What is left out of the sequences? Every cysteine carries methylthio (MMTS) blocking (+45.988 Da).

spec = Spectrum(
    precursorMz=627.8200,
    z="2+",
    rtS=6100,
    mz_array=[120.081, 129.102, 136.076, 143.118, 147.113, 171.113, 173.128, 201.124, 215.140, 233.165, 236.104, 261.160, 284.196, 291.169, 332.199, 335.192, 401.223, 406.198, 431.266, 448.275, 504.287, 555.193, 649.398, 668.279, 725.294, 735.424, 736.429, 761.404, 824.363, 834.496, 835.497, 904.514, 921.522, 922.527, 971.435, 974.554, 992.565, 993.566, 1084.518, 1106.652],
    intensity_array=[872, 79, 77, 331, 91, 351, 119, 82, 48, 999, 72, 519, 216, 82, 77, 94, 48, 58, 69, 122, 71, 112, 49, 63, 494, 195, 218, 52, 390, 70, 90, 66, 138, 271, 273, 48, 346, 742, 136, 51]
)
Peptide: AVLFVGLCDSGK (99%)
Molecular formula: C55H91N13O16S2 | Theoretical neutral mass: 1253.6148 Da | Matched intensity: 44% | Backbone bonds with an ion: 9 of 11 | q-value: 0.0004 | Precursor neutral mass: 1253.625 Da
Identified fragments: 147.113 [y1], 291.169 [y3], 406.198 [y4], 555.193 [y5], 668.279 [y6], 725.294 [y7], 824.363 [y8], 971.435 [y9], 1084.518 [y10], 171.113 [b2], 284.196 [b3], 431.266 [b4], 129.102 [y1-H2O], 143.118 [a2], 120.081 [F immonium]
Further peaks fit a co-eluting peptide: FLASVSTVLTSK (2+, m/z 626.87): 261.160 [b2], 332.199 [b3], 335.192 [y3], 448.275 [y4], 735.424 [y7], 834.496 [y8], 921.522 [y9], 992.565 [y10]

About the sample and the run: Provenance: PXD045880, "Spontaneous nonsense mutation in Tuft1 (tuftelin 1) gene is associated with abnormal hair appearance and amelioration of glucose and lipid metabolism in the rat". Sample species: Rattus norvegicus. Recorded for this sample: strain: BXH6 recombinant inbred; material: liver; genotype: Tuft1 nonsense mutant. The peptides result from digestion with trypsin. Fragmentation was carried out by HCD, with Orbitrap Exploris 480 as the instrument.